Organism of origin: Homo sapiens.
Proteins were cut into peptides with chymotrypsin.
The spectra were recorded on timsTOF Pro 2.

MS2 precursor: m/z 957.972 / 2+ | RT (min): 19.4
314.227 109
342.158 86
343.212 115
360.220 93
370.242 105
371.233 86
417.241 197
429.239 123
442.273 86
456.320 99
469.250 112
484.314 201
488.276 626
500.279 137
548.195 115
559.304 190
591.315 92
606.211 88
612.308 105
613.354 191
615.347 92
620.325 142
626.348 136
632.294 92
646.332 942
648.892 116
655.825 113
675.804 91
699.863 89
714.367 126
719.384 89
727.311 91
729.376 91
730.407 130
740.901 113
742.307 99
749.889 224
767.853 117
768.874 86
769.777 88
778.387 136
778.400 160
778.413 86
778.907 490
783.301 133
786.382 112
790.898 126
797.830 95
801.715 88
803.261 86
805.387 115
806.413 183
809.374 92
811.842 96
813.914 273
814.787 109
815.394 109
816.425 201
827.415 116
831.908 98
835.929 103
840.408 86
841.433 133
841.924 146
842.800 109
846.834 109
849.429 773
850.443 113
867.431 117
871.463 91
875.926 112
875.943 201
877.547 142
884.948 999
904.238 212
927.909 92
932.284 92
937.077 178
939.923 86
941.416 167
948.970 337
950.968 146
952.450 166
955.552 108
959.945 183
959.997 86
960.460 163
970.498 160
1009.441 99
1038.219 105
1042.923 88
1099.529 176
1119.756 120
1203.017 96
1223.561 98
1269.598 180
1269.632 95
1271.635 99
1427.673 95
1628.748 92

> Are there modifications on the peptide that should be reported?
No, nothing to report.

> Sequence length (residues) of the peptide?
Length: 20 residues.

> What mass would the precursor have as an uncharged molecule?
The expression (m/z − 1.00728) × 2 evaluates to 1913.929 Da.

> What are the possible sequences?
1) KQQVEGTAQEAVSAAGAAAQ, 0.99

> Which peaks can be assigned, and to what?
y7 = 559.30 | b5 = 613.35 | y8 = 646.33 | b14++ = 714.37 | b15-H2O++ = 740.90 | b15++ = 749.89 | b16++ = 778.39 | b17-NH3++ = 805.39 | b17++ = 813.91 | y10 = 816.43 | b18-H2O++ = 840.41 | b18++ = 849.43 | b19-H2O++ = 875.94 | b19++ = 884.95 | prec-H2O++ = 948.97 | b9-H2O = 952.45 | b9 = 970.50 | b10 = 1099.53 | b12 = 1269.63 | b14 = 1427.67

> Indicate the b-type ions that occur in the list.
b5, b9, b10, b12, b14, b15, b16, b17, b18 and b19.